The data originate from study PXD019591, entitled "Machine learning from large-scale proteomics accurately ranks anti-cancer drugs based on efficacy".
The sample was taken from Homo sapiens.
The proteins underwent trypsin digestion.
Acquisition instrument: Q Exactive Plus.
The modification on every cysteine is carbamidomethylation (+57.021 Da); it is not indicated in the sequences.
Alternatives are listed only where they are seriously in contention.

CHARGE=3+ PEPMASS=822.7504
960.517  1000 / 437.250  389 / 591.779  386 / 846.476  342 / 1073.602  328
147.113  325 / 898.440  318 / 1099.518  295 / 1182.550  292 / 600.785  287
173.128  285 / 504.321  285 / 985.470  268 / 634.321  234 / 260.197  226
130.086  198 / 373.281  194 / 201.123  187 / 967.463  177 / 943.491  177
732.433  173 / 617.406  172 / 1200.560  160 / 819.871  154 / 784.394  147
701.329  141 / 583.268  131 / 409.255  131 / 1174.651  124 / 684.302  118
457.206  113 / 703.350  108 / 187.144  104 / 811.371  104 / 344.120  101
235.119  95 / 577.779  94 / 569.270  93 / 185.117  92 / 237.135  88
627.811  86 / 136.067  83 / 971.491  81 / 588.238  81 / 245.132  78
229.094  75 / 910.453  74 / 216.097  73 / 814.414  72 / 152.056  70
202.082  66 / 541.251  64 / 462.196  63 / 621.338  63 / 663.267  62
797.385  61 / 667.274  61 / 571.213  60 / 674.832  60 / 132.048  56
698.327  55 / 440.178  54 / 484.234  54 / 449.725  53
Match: SIVHPSYNSNT[+79.9663]LNNDIMLIKL
Certainty: 0.70
Competing matches: SIVHPSYNS[+79.9663]NTLNNDIMLIKL 0.20
Protein match: Serine protease 1 (PRSS1, P00760) | Species: Bos taurus | Observed mass: 2465.229 Da
Marked peaks (best match):
173.128 a2
187.144 y3++
201.123 b2
202.082 int NS
229.094 int NN
235.119 int HP
237.135 int VH
245.132 int IM
260.197 y2
344.120 int NND
373.281 y3
409.255 a4
437.250 b4
449.725 b8++
457.206 int LNND
462.196 int PSYN
484.234 b9-H2O++
541.251 b10-H2O++
591.779 b11-H3PO4++
617.406 y5
621.338 b6
784.394 b7
819.871 b15-H3PO4++
898.440 b8
967.463 b9-H2O
985.470 b9
1073.602 y9
1099.518 b10
1182.550 b11-H3PO4